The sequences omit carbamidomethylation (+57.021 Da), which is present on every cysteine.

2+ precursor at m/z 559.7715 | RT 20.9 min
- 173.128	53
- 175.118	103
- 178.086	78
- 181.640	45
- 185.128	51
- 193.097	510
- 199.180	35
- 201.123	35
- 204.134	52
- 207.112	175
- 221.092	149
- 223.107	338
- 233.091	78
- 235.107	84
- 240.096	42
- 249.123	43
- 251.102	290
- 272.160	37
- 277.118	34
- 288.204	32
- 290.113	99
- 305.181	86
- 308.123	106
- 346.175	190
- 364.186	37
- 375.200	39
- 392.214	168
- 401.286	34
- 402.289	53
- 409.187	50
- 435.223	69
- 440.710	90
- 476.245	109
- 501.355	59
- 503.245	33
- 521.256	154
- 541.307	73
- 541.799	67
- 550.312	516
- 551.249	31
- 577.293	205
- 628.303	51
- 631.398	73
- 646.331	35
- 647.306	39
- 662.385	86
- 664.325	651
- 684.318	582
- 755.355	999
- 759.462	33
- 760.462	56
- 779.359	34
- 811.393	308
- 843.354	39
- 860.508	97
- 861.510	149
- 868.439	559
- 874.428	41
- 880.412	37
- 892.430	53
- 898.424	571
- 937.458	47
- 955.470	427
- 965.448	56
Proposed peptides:
1. YSIAYESTGK | confident
Calculated monoisotopic mass: 1117.5292 Da; Error: -0.6 ppm; Cleavages seen: 8 of 9; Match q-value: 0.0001; From protein: Protein SSH4 (SSH4, P32343); Position in protein: 268-277; Stretches of unproven order: G9-K10
Annotation: 173.128 -> internal-SI-CO, 185.128 -> internal-IA, 201.123 -> internal-SI, 204.134 -> y2+, 207.112 -> internal-AY-CO, 223.107 -> a2+, 233.091 -> b2-H2O+, 235.107 -> internal-AY, 251.102 -> b2+, 272.160 -> internal-SIA, 305.181 -> y3+, 346.175 -> b3-H2O+, 364.186 -> b3+, 392.214 -> y4+, 435.223 -> b4+, 503.245 -> y5-H2O+, 521.256 -> y5+, 684.318 -> y6+, 755.355 -> y7+, 868.439 -> y8+, 937.458 -> y9-H2O+, 955.470 -> y9+

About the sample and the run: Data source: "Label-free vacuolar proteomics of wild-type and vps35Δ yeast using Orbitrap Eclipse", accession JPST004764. The sample was sourced from Saccharomyces cerevisiae. Experimental condition: strain: BY4741; material: isolated vacuoles; genotype: vps35 deletion; time: stationary phase. The digesting enzyme was trypsin. Acquired on Orbitrap Eclipse with HCD.